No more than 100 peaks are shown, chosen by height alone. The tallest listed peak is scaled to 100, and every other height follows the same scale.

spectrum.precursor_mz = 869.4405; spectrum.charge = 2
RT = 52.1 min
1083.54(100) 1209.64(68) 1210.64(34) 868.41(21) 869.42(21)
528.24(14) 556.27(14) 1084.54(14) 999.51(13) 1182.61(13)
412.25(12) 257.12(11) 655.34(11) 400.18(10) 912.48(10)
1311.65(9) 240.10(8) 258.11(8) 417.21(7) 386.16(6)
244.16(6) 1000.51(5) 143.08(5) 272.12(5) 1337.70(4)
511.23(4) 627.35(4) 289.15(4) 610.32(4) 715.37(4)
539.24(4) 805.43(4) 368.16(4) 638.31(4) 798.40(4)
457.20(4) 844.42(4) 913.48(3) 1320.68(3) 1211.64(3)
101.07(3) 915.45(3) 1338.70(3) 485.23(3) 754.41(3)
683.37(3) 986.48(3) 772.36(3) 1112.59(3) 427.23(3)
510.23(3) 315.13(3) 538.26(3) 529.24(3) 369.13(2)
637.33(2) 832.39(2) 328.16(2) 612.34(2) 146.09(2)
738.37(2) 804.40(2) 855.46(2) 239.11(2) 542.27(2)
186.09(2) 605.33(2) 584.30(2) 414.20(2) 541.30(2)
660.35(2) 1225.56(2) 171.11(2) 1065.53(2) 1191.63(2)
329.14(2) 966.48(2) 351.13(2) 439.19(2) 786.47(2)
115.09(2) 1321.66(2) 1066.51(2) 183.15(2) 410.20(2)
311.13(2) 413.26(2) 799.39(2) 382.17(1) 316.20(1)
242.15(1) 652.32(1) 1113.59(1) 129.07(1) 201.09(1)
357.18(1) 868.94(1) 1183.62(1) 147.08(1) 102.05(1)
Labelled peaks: 244.16 = y(2) +PK; 715.37 = y(8); 844.42 = y(9) +E; 915.45 = y(10) +A; 986.48 = y(11) +A; 1083.54 = y(12) +P; 542.27 = y(12)(2+); 1182.61 = y(13) +V; 1311.65 = y(14) +E; 171.11 = b(2) +VA; 242.15 = b(3) +A; 427.23 = b(5) +GQ; 556.27 = b(6) +E; 655.34 = b(7) +V; 414.20 = y(9)-NH3(2+); 485.23 = y(11)-NH3(2+); 1065.53 = y(12)-H2O; 1066.51 = y(12)-NH3; 410.20 = b(5)-NH3; 538.26 = b(6)-H2O; 539.24 = b(6)-NH3; 637.33 = b(7)-H2O; 638.31 = b(7)-NH3; 627.35 = a(7); 129.07 = int. AG; 186.09 = int. GQ; 201.09 = int. AE; 240.10 = int. QE-H2O; 257.12 = int. AGQ; 258.11 = int. QE; 315.13 = int. GQE; 328.16 = int. AAGQ; 329.14 = int. AAEG; 357.18 = int. QEV; 386.16 = int. AGQE; 101.07 = imm Q; 102.05 = imm E; 1084.54 = y(12) 13C; 1183.62 = y(13) 13C
First choice: VAAGQEVPAAEGANATGPK
Est. probability: 99%
Modifications: none
Chemical formula: C73H120N22O27
Intensity explained: 44%
Cleavages seen: 10 of 18
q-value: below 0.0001
Neutral mass: 1736.866 Da
Likely also present: AAEQQPISGTAAAEPAPK/2 at m/z 868.94, with 143.08 = b(2); 272.12 = b(3); 400.18 = b(4); 412.25 = y(4); 528.24 = b(5); 541.30 = y(5); 612.34 = y(6); 683.37 = y(7); 738.37 = b(7); 754.41 = y(8); 855.46 = y(9); 912.48 = y(10); 999.51 = y(11); 1112.59 = y(12); 1209.64 = y(13); 1337.70 = y(14)

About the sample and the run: The enzyme used for digestion was trypsin. Data were collected with HCD fragmentation on Orbitrap Exploris 480.